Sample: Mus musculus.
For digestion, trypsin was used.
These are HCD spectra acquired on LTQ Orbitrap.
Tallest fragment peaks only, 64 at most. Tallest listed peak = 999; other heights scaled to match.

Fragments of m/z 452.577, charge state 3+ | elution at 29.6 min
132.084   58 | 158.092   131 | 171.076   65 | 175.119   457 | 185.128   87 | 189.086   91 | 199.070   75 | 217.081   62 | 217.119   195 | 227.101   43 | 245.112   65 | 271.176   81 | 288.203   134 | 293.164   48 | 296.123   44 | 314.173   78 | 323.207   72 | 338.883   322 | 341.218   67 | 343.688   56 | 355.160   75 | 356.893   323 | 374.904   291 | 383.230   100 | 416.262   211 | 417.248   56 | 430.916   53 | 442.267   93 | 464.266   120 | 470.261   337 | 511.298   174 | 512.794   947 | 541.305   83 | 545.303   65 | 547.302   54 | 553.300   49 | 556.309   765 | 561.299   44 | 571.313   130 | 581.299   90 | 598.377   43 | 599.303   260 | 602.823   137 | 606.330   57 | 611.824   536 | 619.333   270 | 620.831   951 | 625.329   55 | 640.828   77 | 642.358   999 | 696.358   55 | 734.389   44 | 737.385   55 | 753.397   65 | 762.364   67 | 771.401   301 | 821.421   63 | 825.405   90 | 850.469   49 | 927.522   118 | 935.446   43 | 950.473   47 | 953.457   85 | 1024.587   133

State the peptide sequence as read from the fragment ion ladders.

The precursor has m/z 452.577 and charge 3+, which gives a neutral mass of 1354.709 Da.

y ions, from the C-terminus, starting at water plus a proton (19.018):
y1 175.119: +156.101 = R
y2 288.203: +113.084 = L/I
y3 416.262: +128.059 = Q
y4 545.303: +129.041 = E
y5 642.358: +97.055 = P
y6 771.401: +129.043 = E
y7 927.522: +156.121 = K(+28.03)
y8 1024.587: +97.065 = P
How far from the last y ion to MH+? 331.13 = residues left unassigned

What the steps support is <331.13>PK(me2)EPEQLR; they leave the rest open. L is written for L/I.

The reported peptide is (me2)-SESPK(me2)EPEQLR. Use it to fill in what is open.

331.13 Da is (me2)-SES, whose residues add up to 331.138.
Total: 1354.709 Da calculated, 1354.709 Da from the precursor.

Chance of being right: 0.90
Peak identities:
| m/z | ion |
|---|---|
| 158.092 | y1-NH3+ |
| 175.119 | y1+ |
| 189.086 | internal-ES-CO |
| 199.070 | internal-ES-H2O |
| 217.081 | internal-ES |
| 217.119 | a2+ |
| 227.101 | b2-H2O+ |
| 245.112 | b2+ |
| 271.176 | y2-NH3+ |
| 288.203 | y2+ |
| 293.164 | b5++ |
| 323.207 | internal-SPK(me2)-H2O |
| 341.218 | internal-SPK(me2) |
| 355.160 | internal-PEQ |
| 383.230 | internal-PK(me2)E |
| 416.262 | y3+ |
| 464.266 | y7++ |
| 470.261 | internal-ESPK(me2) |
| 512.794 | y8++ |
| 545.303 | y4+ |
| 547.302 | y9-H2O++ |
| 556.309 | y9++ |
| 611.824 | y10-H2O++ |
| 620.831 | y10++ |
| 625.329 | y5-NH3+ |
| 642.358 | y5+ |
| 696.358 | b6-H2O+ |
| 737.385 | internal-PK(me2)EPEQ |
| 771.401 | y6+ |
| 927.522 | y7+ |
| 1024.587 | y8+ |